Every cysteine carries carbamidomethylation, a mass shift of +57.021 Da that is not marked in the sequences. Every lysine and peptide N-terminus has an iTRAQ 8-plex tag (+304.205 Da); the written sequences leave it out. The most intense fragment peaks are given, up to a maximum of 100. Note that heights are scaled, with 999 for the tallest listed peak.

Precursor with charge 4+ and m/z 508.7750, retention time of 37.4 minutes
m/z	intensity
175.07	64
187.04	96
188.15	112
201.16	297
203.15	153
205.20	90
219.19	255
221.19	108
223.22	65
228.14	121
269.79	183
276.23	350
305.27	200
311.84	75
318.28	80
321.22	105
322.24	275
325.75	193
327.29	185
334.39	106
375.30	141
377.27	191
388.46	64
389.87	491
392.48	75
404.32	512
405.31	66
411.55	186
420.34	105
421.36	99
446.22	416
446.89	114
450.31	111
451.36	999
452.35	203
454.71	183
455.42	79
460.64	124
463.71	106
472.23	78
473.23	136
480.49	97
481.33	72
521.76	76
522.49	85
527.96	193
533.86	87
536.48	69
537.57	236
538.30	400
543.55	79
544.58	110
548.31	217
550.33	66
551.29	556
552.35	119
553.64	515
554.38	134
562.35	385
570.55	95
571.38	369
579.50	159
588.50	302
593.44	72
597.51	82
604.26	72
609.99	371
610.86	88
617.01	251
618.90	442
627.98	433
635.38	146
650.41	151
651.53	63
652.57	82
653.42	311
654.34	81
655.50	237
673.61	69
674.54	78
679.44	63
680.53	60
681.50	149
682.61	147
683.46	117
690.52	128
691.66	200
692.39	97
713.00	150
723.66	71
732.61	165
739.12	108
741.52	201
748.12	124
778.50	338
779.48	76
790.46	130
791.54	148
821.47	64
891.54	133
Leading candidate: VM[Oxidation]VQINTSGEDSK, probability 0.99
Modifications: oxidation on M2
Intensity explained: 37%
Bonds covered: 10 of 12
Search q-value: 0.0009
Protein match: Pyridoxal phosphate homeostasis protein (Plpbp, A0ABK0LN13)
Protein positions: 141-153
Precursor neutral mass: 2031.071 Da
Residues the ladder does not order: N6-T7, G9-E10
Fragment assignments:
mz,ion
404.32,b1
405.31,b1 M+1
451.36,y1
452.35,y1 M+1
463.71,y6(2+)
538.30,y2
551.29,b2
552.35,b2 M+1
553.64,b7(2+)
571.38,y8(2+)
588.50,b8-H2O(2+)
597.51,b8(2+)
627.98,y9(2+)
635.38,y3-H2O
650.41,b3
651.53,b3 M+1
653.42,y3
654.34,y3 M+1
690.52,b10(2+)
741.52,y11(2+)
748.12,b11(2+)
778.50,b4
779.48,b4 M+1
791.54,b12(2+)
821.47,y5-H2O
891.54,b5

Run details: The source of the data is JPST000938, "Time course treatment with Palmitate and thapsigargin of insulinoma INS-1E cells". Taxonomy: Rattus rattus. Proteins digested, iTRAQ 8-plex labelled, pooled, fractionated by liquid chromatography (fractions each run separately), analysed by LC-MS/MS on LTQ Orbitrap Velos. Recorded for this sample: material: INS-1E insulinoma cells; strain: INS-1E. The peptides come from proteins digested with trypsin. Mass spectrometer: LTQ Orbitrap Velos. Fragmentation method: CID. Fragment tolerance: 0.5 m/z.